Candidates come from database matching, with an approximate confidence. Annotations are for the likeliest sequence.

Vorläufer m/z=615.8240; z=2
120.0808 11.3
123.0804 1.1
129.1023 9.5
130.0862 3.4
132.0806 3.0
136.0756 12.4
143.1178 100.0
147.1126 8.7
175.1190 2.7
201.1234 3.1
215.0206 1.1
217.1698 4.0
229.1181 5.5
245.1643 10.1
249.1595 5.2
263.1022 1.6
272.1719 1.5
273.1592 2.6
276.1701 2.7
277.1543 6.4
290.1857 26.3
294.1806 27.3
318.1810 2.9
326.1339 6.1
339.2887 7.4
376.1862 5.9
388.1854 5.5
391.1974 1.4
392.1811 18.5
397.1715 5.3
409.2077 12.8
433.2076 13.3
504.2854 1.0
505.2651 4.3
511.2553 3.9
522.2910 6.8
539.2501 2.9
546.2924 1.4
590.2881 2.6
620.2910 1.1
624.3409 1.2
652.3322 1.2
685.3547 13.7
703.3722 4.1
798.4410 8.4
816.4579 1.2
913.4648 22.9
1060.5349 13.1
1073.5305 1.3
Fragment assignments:
- a1, 143.1178
- y2, 294.1806
- a2, 290.1857
- y7, 913.4648
- y3-17, 392.1811
- y5, 685.3547
- b3, 433.2076
- y8, 1060.5349
- y3, 409.2077
- immonium Y, 136.0756
- immonium F, 120.0808
- y1-18, 129.1023
- y1, 147.1126
- y6, 798.4410
- y4, 522.2910
- y2-17, 277.1543
- int. FDI, 376.1862
- int. DI, 229.1181
- y4-17, 505.2651
- y1-17, 130.0862
- int. DI-28, 201.1234
- int. FDIY, 539.2501
- b2, 318.1810
- y2-18, 276.1701
- int. FD, 263.1022
- b4, 546.2924
- y3-18, 391.1974
- y4-18, 504.2854
Peptide matches:
- [+57.0215]-IFDIYLDFK | 90%
Modified residues: carbamidomethylation on the N-terminus; Molecular formula: C61H87N11O16; Precursor mass error: +0.2 ppm

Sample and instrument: Source species: Saccharomyces cerevisiae. Immunopurified OST complexes (Ost4-1D4 tag) digested by FASP with trypsin; for site occupancy, peptides deglycosylated with EndoH; C18 ZipTip desalting; nanoLC C18 on Q Exactive, HCD data-dependent MS/MS (400–2000 m/z for occupancy, 800–2000 m/z for glycoprofiling). Conditions of this sample: strain: BY4742 derivative; material: purified oligosaccharyltransferase complex; genotype: OST3 complex only (ost6 deletion, OST3 overexpression, OST4-1D4 tag); extract: tryptic peptides, EndoH deglycosylated. The sample was digested using trypsin. Instrument: Q Exactive, HCD.